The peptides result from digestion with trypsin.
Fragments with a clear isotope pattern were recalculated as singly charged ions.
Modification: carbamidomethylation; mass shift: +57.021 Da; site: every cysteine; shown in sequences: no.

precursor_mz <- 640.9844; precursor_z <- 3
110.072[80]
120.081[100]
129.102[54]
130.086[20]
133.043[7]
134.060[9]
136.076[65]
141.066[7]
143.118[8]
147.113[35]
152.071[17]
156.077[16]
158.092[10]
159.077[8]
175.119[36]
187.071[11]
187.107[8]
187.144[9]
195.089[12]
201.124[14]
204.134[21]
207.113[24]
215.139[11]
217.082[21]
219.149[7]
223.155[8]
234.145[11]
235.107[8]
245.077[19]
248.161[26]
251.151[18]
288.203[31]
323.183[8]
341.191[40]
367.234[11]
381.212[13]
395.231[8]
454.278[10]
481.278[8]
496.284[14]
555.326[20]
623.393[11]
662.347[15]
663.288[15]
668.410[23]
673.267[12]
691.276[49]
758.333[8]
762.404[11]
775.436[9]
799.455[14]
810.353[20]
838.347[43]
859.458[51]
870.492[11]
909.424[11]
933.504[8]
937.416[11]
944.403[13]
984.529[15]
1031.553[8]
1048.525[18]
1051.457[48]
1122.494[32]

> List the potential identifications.
DEAHTHFVNAMLTLHGK - almost certain

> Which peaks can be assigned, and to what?
y1 147.113
y2 204.134
y3 341.191
y4 454.278
y5 555.326
y6 668.410
y7 799.455
y8 870.492
y9 984.529
b2 245.077
b6 691.276
b7 838.347
b8 937.416
b9 1051.457
b10 1122.494
y1-H2O 129.102
y1-NH3 130.086
y2-NH3 187.107
y3-H2O 323.183
b6-H2O 673.267
a2 217.082
a6 663.288
a7 810.353
a8 909.424
int. LT-CO 187.144
int. HG 195.089
int. LT 215.139
int. LH-CO 223.155
int. LH 251.151
imm(H) 110.072
imm(F) 120.081

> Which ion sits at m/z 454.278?
The ion y4 accounts for m/z 454.278: the last 4 residues (LHGK), charge 1+.

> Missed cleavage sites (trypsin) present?
None present.